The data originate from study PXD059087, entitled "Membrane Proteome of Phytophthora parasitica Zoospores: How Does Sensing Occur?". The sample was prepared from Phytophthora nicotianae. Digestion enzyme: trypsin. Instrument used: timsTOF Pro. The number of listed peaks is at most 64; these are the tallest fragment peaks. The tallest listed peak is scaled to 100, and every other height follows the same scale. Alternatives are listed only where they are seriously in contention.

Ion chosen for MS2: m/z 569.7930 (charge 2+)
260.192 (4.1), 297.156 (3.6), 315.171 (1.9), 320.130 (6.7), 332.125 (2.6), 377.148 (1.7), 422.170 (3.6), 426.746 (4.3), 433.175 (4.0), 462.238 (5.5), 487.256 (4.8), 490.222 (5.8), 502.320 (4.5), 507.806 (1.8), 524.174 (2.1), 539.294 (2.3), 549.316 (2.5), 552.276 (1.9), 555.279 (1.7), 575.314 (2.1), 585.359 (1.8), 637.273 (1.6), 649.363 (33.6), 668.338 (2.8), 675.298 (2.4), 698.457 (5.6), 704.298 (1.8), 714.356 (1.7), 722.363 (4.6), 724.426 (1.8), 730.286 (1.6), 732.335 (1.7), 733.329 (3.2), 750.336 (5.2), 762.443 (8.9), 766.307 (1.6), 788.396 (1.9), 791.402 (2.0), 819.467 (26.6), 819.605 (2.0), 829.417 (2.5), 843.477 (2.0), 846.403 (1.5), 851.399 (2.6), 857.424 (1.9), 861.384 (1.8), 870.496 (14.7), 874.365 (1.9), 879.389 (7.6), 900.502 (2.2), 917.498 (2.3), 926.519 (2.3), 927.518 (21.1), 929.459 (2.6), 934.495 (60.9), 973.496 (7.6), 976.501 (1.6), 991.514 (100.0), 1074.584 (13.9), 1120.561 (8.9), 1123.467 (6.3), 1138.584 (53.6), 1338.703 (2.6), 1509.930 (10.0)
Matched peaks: y2 at 260.192 | b3 at 320.130 | b4 at 377.148 | int(DGLM[Oxidation]) at 433.175 | a5 at 462.238 | y9-H2O²⁺ at 487.256 | b5 at 490.222 | y4 at 502.320 | y5-CH4SO at 585.359 | b6 at 637.273 | y5 at 649.363 | b7-H2O at 732.335 | b7 at 750.336 | y6 at 762.443 | y7 at 819.467 | a8 at 851.399 | b8-H2O at 861.384 | y8-CH4SO at 870.496 | b8 at 879.389 | y9-CH4SO at 927.518 | y8 at 934.495 | y9-H2O at 973.496 | y9 at 991.514 | prec at 1138.584
Ranked matches:
* FGDGLM[Oxidation]LELK, probability 99%
Mods: oxidation on M6
Formula: C51H83N11O16S
Mass error: -2.2 ppm
Backbone bonds with an ion: 8 of 9
Residues the ladder does not order: L9-K10